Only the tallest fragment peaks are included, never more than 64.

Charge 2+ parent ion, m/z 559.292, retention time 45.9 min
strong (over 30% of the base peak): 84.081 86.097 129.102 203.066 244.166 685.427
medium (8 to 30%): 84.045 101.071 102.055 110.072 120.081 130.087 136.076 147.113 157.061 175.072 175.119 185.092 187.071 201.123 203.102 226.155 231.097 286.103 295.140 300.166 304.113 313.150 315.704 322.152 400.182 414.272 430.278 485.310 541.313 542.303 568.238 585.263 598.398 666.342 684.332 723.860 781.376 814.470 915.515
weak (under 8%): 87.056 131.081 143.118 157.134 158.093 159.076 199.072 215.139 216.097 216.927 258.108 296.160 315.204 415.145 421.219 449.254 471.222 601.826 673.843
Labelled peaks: imm(E-H2O) 84.05, imm(K-NH3) 84.08, imm(L/I) 86.10, imm(E) 102.06, y1-H2O 129.10, y1-NH3 130.09, y1 147.11, a2 175.07, int. SL 201.12, b2 203.07, int. TE-CO 203.10, y2-H2O 226.16, int. TE 231.10, y2 244.17, b3-H2O 286.10, b3 304.11, y4 414.27, b4-H2O 415.15, y9-H2O(2+) 449.25, y5 485.31, y6 598.40, y7 685.43, y8 814.47, y9 915.52
Peptide call: SDTESLAGLPK (very strong, 99%)
Calculated mass: 1116.5663 Da; Bond coverage: 8 of 10; Protein: Tyrosine-protein phosphatase non-receptor type 13 (Ptpn13, Q64512); Residues: 1002-1012; Precursor neutral mass: 1116.569 Da; Stretches of unproven order: S1-D2, G8-L9

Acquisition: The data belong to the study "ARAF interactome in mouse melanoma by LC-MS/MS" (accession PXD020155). The analysed material came from Mus musculus. Sample conditions: strain: NRAS-mutated mouse melanoma cells; material: cultured melanoma cells; medium: HAM F-12 with 10% fetal bovine serum; extract: anti-ARAF immunoprecipitation, on-bead tryptic digest. Digestion protease: trypsin. The spectra come from Q Exactive HF-X, and fragmentation was by HCD.